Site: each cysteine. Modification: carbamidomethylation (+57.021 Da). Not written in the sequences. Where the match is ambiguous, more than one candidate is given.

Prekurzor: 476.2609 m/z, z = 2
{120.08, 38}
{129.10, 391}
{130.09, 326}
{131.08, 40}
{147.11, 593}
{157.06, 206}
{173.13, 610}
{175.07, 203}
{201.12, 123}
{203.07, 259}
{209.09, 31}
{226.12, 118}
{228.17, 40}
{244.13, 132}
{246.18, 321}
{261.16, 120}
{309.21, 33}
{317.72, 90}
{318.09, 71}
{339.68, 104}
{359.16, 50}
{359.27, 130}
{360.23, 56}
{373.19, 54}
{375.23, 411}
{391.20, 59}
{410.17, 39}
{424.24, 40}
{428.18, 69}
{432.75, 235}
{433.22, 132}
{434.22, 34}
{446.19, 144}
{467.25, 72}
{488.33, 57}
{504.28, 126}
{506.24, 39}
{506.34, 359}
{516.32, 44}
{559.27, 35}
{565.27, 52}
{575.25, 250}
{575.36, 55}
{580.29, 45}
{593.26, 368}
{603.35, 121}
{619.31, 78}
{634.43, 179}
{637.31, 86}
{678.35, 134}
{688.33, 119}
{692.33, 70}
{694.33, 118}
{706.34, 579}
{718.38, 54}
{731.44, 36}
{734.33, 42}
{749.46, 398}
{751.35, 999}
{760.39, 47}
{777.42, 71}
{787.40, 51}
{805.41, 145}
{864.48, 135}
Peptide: SDDKFLVK - 99%
PTMs: none
Elemental formula: C43H70N10O14
Calculated monoisotopic mass: 950.5073 Da
Matched intensity: 67%
Bonds covered: 7 of 7
Observed mass: 950.507 Da
Residues whose order the peaks leave open: none
Fragment annotation:
120.08 imm F
129.10 y1-H2O+
130.09 y1-NH3+
147.11 y1+
175.07 a2+
203.07 b2+
228.17 y2-H2O+
244.13 internal DK
246.18 y2+
261.16 internal FL
309.21 y5-NH3++
317.72 y5++
318.09 b3+
359.27 y3+
360.23 internal FLV
375.23 y6++
391.20 internal DKF
424.24 y7-NH3++
428.18 b4-H2O+
432.75 y7++
446.19 b4+
467.25 prec-H2O++
488.33 y4-H2O+
504.28 internal DKFL
506.34 y4+
565.27 a5+
575.25 b5-H2O+
593.26 b5+
634.43 y5+
678.35 a6+
688.33 b6-H2O+
706.34 b6+
731.44 y6-H2O+
749.46 y6+
777.42 a7+
787.40 b7-H2O+
805.41 b7+
864.48 y7+

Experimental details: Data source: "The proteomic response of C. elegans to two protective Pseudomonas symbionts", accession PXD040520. The sample analysed here came from Caenorhabditis elegans. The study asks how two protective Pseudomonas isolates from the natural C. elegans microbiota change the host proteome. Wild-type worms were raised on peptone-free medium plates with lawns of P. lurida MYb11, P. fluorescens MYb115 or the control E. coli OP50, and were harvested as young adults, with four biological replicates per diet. The sample: material: whole body; genotype: wild type; treatment: Pseudomonas lurida MYb11; time: 12 h post L4 (young adult); medium: peptone-free medium plates. Proteolysis was carried out with trypsin. Acquisition details: instrument Orbitrap Fusion Lumos, fragmentation HCD.